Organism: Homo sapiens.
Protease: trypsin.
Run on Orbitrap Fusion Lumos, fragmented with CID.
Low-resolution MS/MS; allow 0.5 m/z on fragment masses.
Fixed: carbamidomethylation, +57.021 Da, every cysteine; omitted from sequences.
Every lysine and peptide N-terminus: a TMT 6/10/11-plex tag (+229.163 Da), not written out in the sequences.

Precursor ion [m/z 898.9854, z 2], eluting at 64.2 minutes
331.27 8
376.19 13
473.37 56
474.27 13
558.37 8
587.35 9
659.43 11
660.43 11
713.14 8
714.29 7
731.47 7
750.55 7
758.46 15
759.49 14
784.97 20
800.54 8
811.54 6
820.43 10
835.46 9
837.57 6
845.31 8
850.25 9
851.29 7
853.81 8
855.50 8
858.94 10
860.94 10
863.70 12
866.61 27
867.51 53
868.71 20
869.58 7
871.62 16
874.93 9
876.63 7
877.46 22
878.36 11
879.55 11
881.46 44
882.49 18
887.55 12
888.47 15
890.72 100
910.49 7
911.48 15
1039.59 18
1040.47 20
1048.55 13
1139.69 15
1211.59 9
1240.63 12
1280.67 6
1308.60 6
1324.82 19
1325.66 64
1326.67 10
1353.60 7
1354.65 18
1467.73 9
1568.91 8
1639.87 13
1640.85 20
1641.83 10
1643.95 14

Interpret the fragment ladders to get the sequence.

Precursor m/z 898.9854, charge 2+, neutral mass 1795.956 Da.

Take water plus a proton (19.018) as the start and read the y series from the C-terminus:
y1 376.19: +357.17 = K(+229.16)
y2 473.37: +97.18 = P
y3 587.35: +113.98 = N
y4 750.55: +163.20 = Y
y5 910.49: +159.94 = C(+57.02)
y6 1039.59: +129.10 = E
y ion 1353.60: +314.01 = possibly Q + W (order not shown)
Beyond the last y ion, up to the whole peptide (MH+): 443.36 = possibly D + V, or L/I + T, after taking off the terminal +229.16 (order not shown)

With a proton (1.007) as the starting point, the b ladder from the N-terminus reads:
b1 331.27: +330.26 = T with the terminal +229.16
b3 558.37: +227.10 = possibly A + R, or L/I + N, or Q + V (order not shown)
b4 659.43: +101.06 = T
b5 758.46: +99.03 = V
b6 887.55: +129.09 = E
b ion 1324.82: +437.27 = residues left unassigned
From the last b ion to the whole peptide (MH+, less water): 454.13 = possibly K(+229.16) + P (order not shown)

Given the precursor mass, the b ion at 331.27 and the y ion at 1353.60 break bonds that are 113.10 apart: L/I
Given the precursor mass, the b ion at 558.37 and the y ion at 1353.60 break bonds that are 114.00 apart: N

The matching sequence is TLNTVECYNPK, which has a calculated mass of 1795.954 Da. The ladders do not distinguish L from I.

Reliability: secure, 99%
Matched peaks:
y(1) 376.19
y(2) 473.37
y(3) 587.35
y(4) 750.55
y(5) 910.49
y(6) 1039.59
y(9) 1353.60
b(1) 331.27
b(3) 558.37
b(4) 659.43
b(5) 758.46
b(6) 887.55
b(9) 1324.82
y(2) 13C 474.27